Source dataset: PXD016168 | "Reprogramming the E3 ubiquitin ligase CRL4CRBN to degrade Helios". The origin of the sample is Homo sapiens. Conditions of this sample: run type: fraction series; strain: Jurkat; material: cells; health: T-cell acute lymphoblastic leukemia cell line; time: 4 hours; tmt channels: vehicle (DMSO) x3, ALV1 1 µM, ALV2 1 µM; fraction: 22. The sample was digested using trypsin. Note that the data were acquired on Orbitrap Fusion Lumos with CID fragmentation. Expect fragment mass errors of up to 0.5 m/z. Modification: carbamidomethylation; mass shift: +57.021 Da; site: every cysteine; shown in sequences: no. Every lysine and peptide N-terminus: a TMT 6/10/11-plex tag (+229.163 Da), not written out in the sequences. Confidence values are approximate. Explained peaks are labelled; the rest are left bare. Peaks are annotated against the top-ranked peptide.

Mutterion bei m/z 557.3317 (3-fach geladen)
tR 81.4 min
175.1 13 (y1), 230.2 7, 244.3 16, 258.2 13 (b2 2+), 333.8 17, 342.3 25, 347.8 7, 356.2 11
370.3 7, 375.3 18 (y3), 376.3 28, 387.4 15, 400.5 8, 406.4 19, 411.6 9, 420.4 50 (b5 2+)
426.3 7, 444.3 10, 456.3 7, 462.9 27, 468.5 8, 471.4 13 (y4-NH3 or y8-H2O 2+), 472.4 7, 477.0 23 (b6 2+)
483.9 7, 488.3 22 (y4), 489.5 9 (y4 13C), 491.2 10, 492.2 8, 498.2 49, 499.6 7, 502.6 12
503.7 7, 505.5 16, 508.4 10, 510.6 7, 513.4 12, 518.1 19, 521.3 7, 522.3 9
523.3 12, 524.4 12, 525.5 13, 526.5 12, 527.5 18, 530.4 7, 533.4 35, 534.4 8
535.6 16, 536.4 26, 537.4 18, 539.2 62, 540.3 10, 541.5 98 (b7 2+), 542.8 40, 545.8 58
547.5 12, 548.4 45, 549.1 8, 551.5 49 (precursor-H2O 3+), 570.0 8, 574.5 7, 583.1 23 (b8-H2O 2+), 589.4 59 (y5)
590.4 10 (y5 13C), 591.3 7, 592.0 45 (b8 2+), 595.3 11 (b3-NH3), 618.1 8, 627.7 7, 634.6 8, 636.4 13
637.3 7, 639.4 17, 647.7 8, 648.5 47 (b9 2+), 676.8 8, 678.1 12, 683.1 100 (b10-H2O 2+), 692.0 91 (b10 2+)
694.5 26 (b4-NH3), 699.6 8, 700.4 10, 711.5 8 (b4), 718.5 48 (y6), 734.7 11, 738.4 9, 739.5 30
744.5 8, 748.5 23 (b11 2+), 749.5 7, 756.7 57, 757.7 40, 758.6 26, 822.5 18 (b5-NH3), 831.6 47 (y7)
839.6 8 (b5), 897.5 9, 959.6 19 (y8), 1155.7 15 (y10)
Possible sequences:
#1 REPVQLETLSIR (near certain, 99%)
Chemical formula: C70[13C]4H129N20[15N]O22
Calculated monoisotopic mass: 1668.9726 Da
Intensity explained: 44%
Organism: Homo sapiens
Order not fixed by the main ion series: R1-E2, P3-V4